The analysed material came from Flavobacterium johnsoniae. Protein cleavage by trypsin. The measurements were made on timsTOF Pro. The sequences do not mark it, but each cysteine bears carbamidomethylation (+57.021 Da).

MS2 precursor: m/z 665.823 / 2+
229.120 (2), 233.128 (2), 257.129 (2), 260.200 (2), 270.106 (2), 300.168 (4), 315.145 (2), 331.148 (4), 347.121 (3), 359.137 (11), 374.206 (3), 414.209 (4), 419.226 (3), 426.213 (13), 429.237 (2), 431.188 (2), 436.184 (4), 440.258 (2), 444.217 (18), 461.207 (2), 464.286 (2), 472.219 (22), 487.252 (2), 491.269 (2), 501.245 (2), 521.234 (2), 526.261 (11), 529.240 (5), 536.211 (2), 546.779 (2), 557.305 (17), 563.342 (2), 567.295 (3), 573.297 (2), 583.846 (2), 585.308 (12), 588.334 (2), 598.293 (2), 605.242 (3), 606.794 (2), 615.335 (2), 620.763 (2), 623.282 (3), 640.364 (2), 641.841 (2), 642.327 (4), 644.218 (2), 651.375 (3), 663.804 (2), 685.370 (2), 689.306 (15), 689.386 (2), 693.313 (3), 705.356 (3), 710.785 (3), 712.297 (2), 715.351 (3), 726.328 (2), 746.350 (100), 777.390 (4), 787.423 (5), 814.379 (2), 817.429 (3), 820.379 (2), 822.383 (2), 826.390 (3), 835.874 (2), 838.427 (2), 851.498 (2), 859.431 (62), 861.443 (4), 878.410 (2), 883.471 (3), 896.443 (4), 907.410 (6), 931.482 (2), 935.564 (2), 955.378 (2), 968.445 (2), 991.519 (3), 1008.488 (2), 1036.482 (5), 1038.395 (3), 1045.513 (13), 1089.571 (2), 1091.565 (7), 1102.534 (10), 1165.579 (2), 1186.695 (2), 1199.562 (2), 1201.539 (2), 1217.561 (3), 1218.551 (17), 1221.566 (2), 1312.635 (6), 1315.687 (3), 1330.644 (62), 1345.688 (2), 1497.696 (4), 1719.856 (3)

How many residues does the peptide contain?
11 residues in total.

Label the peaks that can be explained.
y6 at 746.350 | y7 at 859.431 | p at 1330.644 | b4 at 472.219 | y8 at 1045.513 | b5 at 585.308 | internal N[Deamidated]GW at 359.137 | y4 at 526.261 | y9 at 1102.534 | b6 at 642.327 | y10 at 1217.561 | b5-H2O at 567.295 | b2 at 229.120 | y10-H2O at 1199.562

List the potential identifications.
LN[Deamidated]GWIGYTYSR - 0.98